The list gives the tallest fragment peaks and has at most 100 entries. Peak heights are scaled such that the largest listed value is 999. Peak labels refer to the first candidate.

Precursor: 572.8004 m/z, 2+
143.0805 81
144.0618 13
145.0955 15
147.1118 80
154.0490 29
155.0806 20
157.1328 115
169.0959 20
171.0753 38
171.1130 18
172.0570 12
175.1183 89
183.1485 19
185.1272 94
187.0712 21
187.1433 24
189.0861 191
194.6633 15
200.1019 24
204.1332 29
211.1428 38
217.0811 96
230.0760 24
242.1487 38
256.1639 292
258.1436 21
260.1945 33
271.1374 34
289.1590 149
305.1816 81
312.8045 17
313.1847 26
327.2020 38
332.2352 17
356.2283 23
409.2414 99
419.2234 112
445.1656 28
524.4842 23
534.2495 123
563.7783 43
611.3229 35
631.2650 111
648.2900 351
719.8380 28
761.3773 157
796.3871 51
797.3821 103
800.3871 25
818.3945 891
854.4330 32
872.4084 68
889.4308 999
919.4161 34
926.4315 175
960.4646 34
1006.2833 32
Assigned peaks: y1 +K (147.1118) | y2 +G (204.1332) | y3 +T (305.1816) | y4 +N (419.2234) | y5 +D (534.2495) | y6 +N (648.2900) | y7 +I (761.3773) | y8 +G (818.3945) | y9 +A (889.4308) | b2 +AA (143.0805) | b3 +I (256.1639) | b4 +A (327.2020) | y6-NH3 (631.2650) | y8-H2O (800.3871) | y9-NH3 (872.4084) | internal AI-CO (157.1328) | internal GI (171.1130) | internal AI (185.1272) | internal ND (230.0760) | internal IAG (242.1487) | internal AIAG (313.1847) | internal NDNT (445.1656)
Peptide call: AAIAGINDNTGK
Confidence: 0.99
Other possibilities: n/a
Calculated monoisotopic mass: 1143.5884 Da
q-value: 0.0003
Neutral mass: 1143.586 Da
Order not shown by the fragments: none

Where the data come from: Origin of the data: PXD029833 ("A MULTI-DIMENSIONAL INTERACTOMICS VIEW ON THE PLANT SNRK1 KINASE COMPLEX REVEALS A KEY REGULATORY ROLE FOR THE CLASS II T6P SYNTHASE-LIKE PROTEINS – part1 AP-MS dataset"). The specimen is from Arabidopsis thaliana. Protein cleavage by trypsin.